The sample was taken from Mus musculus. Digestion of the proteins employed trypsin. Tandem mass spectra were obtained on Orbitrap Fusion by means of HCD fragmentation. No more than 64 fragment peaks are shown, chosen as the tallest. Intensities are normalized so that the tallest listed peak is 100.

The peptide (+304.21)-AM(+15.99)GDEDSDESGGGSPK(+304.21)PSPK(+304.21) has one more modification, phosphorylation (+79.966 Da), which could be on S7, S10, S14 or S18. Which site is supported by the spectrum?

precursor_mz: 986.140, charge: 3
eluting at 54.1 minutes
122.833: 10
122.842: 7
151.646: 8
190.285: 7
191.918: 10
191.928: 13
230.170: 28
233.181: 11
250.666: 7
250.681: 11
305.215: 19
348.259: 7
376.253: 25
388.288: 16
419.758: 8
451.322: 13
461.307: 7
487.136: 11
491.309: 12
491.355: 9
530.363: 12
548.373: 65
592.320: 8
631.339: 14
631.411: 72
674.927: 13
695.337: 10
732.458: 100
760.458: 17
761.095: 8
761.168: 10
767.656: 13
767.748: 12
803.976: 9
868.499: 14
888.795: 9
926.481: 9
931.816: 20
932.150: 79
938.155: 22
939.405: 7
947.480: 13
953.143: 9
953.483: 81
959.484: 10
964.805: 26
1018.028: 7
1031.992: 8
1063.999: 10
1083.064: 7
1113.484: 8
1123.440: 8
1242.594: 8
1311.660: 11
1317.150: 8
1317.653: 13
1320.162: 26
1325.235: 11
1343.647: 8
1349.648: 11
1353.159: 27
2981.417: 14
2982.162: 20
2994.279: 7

The location is S7: (+304.21)-AM(+15.99)GDEDS(+79.97)DESGGGSPK(+304.21)PSPK(+304.21). What is seen for y11²⁺ at 803.976 and y12²⁺ at 868.499 fits S7 and does not fit S10. Checked against y7²⁺ at 674.927, y10²⁺ at 760.458 and y12²⁺ at 868.499: S7 fits, no fit for S14. Judged by y6²⁺ at 631.411, y4 at 732.458 and y10²⁺ at 760.458, the fit is to S7 and not to S18.

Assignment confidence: 99%
Peak annotations: 305.215 is whole tag; 348.259 is a1; 376.253 is b1; 451.322 is y1; 530.363 is y2-H2O; 548.373 is y2; 631.339 is b4-CH4SO; 631.411 is y6²⁺; 674.927 is y7²⁺; 695.337 is b4; 732.458 is y4; 760.458 is y10²⁺; 803.976 is y11²⁺; 868.499 is y12²⁺; 939.405 is b6; 953.483 is precursor-H3PO4³⁺; 964.805 is precursor-CH4SO³⁺; 1018.028 is y15-H3PO4²⁺; 1063.999 is b16-H3PO4²⁺